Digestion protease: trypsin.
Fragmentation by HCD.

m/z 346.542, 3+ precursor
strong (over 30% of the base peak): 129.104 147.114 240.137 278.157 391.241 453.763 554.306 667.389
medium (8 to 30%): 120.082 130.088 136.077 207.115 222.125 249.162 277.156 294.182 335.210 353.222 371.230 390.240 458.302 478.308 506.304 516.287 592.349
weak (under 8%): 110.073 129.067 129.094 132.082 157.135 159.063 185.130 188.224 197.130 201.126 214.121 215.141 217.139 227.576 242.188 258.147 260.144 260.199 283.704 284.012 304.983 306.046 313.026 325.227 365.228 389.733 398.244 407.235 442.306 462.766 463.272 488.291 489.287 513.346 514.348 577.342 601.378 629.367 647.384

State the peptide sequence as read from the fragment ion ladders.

Precursor at m/z 346.542 and 3+, hence neutral mass 1036.604 Da.

y ions: C-terminus first, starting mass water plus a proton (19.018):
y1 147.114: +128.096 = K
y2 278.157: +131.043 = M
y3 391.241: +113.084 = L/I
y4 554.306: +163.065 = Y
y5 667.389: +113.083 = L/I
Final y -> MH+: 370.22 = residues left unassigned

b-ion series, N-terminus onward, starting at 1.007 (a proton):
b(n) 371.230: +370.223 = residues left unassigned
b(n) 647.384: +276.154 = perhaps L/I + Y (order unknown)
What remains between the final b ion and the whole peptide (MH+, less water)? 372.22 = residues left unassigned

From these steps alone: <370.223>LYLMK. Mass does not tell L from I, so L stands for either.

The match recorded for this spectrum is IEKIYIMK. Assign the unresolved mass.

Gap 370.223 -> IEK (370.222)
The peptide's calculated mass is 1036.599 Da.

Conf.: 99%
Annotated peaks:
mz,ion
129.104,y1-18
130.088,y1-17
136.077,imm. Y
147.114,y1
215.141,a2
240.137,internal EK-18
242.188,internal KI
249.162,internal IY-28
258.147,internal EK
260.144,y2-18
277.156,internal IY
278.157,y2
353.222,b3-18
371.230,b3
389.733,y6-17^2
390.240,internal IYI
391.241,y3
398.244,y6^2
453.763,y7-18^2
462.766,y7^2
554.306,y4
629.367,b5-18
647.384,b5
667.389,y5